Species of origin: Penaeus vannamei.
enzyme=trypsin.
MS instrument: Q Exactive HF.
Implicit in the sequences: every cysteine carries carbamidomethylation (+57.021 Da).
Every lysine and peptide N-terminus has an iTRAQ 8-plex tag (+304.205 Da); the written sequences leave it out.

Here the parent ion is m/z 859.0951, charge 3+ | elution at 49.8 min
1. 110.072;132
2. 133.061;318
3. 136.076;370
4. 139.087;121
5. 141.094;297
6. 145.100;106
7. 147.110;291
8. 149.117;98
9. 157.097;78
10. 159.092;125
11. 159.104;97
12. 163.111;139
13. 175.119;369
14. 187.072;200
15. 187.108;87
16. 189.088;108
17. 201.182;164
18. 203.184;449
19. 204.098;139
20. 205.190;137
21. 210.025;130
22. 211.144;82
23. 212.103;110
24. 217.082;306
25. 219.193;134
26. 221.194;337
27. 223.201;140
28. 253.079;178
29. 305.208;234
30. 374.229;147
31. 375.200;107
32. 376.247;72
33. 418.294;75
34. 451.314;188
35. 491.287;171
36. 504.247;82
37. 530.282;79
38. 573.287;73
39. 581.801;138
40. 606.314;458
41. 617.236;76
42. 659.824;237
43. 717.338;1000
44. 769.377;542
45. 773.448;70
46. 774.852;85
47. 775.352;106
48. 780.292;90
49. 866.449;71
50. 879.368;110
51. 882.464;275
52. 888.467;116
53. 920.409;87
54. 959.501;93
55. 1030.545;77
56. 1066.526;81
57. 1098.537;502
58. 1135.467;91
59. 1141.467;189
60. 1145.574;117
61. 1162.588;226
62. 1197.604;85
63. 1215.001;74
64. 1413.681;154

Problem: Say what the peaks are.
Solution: 133.061 y1, 136.076 imm(Y), 159.092 imm(W), 187.072 y2-17, 204.098 y2, 491.287 b1, 573.287 y8-17(2+), 581.801 y8(2+), 606.314 b2, 769.377 b3, 882.464 b4, 888.467 int. PNKED, 959.501 int. PNKEDA, 1098.537 b6, 1145.574 y8-17, 1162.588 y8, 1197.604 b7, 1413.681 b9

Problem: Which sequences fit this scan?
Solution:
1. WDYITDVTDPNKEDAAN - 0.99

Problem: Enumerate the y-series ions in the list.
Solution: y1, y2 and y8.

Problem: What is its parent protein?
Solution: Angiotensin-converting enzyme (C7M84_002895, A0A3R7PPB7), residues 20 to 36.

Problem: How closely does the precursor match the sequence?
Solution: Error -2.5 ppm vs. calculated m/z 859.0973.

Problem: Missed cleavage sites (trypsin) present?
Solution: Cleavage did not occur after K12; the total is 1.